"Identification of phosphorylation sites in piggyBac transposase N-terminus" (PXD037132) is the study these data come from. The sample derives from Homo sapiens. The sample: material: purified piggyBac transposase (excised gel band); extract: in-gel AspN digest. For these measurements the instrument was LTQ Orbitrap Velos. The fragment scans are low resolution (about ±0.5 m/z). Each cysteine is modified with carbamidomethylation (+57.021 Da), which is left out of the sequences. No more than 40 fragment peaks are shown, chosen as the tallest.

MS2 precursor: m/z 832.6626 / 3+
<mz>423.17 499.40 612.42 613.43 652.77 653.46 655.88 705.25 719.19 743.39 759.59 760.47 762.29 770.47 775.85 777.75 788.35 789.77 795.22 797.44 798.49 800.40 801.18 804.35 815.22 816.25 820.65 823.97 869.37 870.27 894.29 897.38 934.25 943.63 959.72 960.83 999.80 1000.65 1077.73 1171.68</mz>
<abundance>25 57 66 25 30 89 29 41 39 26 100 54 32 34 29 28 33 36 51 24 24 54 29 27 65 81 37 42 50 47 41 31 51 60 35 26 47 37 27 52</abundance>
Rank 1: unknown
Precursor neutral mass: 2494.966 Da